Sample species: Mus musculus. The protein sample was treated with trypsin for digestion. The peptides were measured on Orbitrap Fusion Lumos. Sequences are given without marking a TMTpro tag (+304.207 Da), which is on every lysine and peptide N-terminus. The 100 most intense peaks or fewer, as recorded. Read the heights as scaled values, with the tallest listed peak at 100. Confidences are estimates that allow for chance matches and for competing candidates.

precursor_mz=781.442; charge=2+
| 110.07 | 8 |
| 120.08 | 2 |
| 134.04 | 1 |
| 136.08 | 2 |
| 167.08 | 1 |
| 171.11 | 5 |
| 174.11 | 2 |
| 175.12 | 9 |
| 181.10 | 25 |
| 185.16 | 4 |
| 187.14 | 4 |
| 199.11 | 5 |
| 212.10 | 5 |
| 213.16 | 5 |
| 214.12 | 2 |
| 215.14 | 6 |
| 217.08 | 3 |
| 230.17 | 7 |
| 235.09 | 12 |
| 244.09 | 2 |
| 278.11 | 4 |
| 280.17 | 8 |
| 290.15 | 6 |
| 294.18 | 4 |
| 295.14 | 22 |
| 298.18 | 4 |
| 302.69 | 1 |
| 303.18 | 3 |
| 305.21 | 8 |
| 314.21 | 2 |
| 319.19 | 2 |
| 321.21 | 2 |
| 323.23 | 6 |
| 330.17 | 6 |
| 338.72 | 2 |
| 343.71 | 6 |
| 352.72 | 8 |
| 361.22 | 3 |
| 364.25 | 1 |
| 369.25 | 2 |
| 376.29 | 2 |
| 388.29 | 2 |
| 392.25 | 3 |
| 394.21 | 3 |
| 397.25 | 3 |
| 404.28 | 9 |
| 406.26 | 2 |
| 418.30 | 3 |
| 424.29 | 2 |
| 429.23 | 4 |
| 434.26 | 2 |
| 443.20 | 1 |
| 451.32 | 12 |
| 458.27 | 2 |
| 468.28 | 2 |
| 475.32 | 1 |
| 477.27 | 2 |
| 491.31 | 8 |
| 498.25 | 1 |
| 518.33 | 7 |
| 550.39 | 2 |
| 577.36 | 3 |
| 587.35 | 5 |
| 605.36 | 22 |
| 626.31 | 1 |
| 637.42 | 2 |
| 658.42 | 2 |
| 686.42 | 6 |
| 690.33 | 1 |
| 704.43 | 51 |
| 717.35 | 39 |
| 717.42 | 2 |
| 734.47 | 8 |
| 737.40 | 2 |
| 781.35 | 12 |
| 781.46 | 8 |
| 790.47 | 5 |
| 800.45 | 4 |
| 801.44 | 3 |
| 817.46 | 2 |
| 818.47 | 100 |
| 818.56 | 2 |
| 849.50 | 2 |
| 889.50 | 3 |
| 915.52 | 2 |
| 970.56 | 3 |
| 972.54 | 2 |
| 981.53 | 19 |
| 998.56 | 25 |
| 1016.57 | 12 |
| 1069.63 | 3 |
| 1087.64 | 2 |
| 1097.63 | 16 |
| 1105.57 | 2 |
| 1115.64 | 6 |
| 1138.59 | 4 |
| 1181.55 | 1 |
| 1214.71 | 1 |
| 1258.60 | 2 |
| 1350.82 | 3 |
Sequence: VNSVNPTVVLTD
Assignment confidence: secure, 99%
Alternative assignments: none in contention
Mods: only the fixed ones
Source protein: Carbonyl reductase [NADPH] 2 (Cbr2, P08074)
Position in protein: 174-185
Taxon: Mus musculus
Assignments: internal-PT-CO at 171.11, internal-PT-H2O at 181.10, internal-VL-CO at 185.16, internal-LT-CO at 187.14, internal-PT at 199.11, internal-NP at 212.10, internal-VL at 213.16, internal-VN at 214.12, internal-LT at 215.14, y2-H2O at 217.08, y2 at 235.09, internal-PTV-H2O at 280.17, internal-PTV at 298.18, cleaved tag at 305.21, internal-VLT at 314.21, y3-H2O at 330.17, a1 at 376.29, internal-PTVV at 397.25, b1 at 404.28, y4-H2O at 429.23, b2 at 518.33, a3 at 577.36, b3-H2O at 587.35, b3 at 605.36, b4-H2O at 686.42, b4 at 704.43, a5 at 790.47, b5 at 818.47, b6 at 915.52, b7-H2O at 998.56, b7 at 1016.57, a8 at 1087.64, b8-H2O at 1097.63, b8 at 1115.64, b9 at 1214.71